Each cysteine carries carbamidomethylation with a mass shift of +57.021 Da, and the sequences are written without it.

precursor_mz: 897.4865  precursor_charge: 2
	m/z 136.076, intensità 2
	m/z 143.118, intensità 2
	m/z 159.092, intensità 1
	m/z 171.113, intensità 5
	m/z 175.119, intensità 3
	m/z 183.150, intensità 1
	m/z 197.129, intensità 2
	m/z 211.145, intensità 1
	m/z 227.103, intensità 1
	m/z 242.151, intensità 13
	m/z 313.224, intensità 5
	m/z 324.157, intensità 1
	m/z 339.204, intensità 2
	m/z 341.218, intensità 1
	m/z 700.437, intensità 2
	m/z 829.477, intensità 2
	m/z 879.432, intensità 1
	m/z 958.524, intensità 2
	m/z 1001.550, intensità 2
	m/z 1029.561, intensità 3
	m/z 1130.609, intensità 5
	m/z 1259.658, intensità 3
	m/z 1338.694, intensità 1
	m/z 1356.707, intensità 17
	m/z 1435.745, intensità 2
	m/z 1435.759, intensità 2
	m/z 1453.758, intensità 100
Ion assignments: 143.12 -> a2, 171.11 -> b2, 175.12 -> y1, 197.13 -> internal VP, 227.10 -> internal PE, 242.15 -> b3, 313.22 -> a4, 324.16 -> internal PPE, 341.22 -> b4, 700.44 -> y6, 829.48 -> y7, 958.52 -> y8, 1029.56 -> y9, 1130.61 -> y10, 1259.66 -> y11, 1338.69 -> y12-H2O, 1356.71 -> y12, 1435.75 -> y13-H2O, 1453.76 -> y13
Proposed sequence: LGAVPPETAEEALELVR (99%)
Mods: none; Elemental formula: C79H132N20O27; Calculated mass: 1792.9571 Da; Share of listed intensity explained: 94%; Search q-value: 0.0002; From protein: Phenolphthiocerol synthesis polyketide synthase type I Pks15/1 (SRIMR7_01695, A0ABY3YX70); Taxon: Streptomyces rimosus; Measured neutral mass: 1792.958 Da

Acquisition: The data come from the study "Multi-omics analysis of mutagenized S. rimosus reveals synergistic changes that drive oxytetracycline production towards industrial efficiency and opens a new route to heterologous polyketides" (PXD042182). Sample species: Streptomyces rimosus subsp. rimosus. Experimental condition: material: cells. Enzyme: trypsin. The instrument in this experiment was Q Exactive HF. Processing: isotope clusters collapsed and converted to charge 1; other peaks left as measured.